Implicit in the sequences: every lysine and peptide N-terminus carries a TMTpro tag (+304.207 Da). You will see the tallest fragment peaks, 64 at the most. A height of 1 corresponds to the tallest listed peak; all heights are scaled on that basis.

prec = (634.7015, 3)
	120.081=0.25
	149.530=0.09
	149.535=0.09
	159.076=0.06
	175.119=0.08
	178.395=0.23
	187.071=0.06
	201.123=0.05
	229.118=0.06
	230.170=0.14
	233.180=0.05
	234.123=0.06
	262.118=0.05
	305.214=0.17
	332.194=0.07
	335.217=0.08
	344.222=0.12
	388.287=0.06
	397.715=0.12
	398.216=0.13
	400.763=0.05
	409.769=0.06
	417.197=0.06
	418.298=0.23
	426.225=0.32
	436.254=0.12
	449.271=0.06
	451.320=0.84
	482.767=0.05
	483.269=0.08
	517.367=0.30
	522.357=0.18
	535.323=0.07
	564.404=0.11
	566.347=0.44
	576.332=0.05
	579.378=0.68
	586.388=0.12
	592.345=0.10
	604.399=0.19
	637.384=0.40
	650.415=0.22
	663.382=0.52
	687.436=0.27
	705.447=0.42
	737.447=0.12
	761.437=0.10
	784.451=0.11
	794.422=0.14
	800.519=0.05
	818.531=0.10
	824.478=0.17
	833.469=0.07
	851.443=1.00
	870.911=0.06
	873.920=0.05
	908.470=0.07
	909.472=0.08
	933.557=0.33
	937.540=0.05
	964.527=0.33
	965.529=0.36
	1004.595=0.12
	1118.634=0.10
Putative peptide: LVSTIDANFADK, probability 99%
Elemental formula: C73[13C]14H142N16[15N]4O26 | Calculated mass: 1901.0755 Da | Error: +3.8 ppm | Intensity explained: 40% | Bond coverage: 11 of 11 | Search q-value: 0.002 | Measured neutral mass: 1901.083 Da | Residues whose order the peaks leave open: none
Peak identities:
120.081,immonium F
305.214,tag ion
417.197,STID internal
418.298,b1
451.320,y1
517.367,b2
566.347,y2
586.388,b3-H2O
604.399,b3
637.384,y3
687.436,b4-H2O
705.447,b4
784.451,y4
800.519,b5-H2O
818.531,b5
933.557,b6
1004.595,b7
1118.634,b8

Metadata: The sample under study is from Saccharomyces cerevisiae. Sample conditions: strain: W303; material: cells; genotype: wild type; medium: YEPD (yeast extract, peptone, glucose); method: TMT isobaric labelling. The proteins underwent trypsin digestion. Acquired with HCD fragmentation.